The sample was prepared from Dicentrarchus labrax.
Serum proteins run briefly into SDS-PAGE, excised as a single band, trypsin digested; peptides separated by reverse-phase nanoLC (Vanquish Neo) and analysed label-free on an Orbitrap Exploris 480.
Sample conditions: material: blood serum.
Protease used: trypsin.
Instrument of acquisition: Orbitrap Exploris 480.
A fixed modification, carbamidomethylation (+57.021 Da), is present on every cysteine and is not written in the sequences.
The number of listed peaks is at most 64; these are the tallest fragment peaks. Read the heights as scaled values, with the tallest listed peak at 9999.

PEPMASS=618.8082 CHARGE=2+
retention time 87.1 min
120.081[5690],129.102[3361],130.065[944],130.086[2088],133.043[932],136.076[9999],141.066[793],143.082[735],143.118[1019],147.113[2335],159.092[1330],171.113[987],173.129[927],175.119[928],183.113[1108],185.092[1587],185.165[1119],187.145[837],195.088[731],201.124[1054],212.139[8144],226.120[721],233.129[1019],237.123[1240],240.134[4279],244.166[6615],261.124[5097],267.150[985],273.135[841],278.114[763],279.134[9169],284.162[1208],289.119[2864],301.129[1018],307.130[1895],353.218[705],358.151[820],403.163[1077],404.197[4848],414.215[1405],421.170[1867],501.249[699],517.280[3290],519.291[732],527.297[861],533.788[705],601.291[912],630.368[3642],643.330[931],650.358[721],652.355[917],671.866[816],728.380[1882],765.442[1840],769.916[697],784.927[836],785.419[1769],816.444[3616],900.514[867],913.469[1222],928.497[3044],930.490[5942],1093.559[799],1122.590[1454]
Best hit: [Acetyl]-TYNWLLCPK
Confidence: medium, 80%
Precursor neutral mass: 1235.602 Da
What each peak is:
m/z 147.11: y1
m/z 244.17: y2
m/z 404.20: y3
m/z 517.28: y4
m/z 630.37: y5
m/z 816.44: y6
m/z 930.49: y7
m/z 1093.56: y8
m/z 307.13: b2
m/z 421.17: b3
m/z 129.10: y1-18
m/z 130.09: y1-17
m/z 913.47: y7-17
m/z 289.12: b2-18
m/z 403.16: b3-18
m/z 279.13: a2
m/z 273.14: int NW-28
m/z 278.11: int YN
m/z 301.13: int NW
m/z 414.22: int NWL
m/z 527.30: int NWLL
m/z 133.04: immonium C(cam)
m/z 136.08: immonium Y
m/z 159.09: immonium W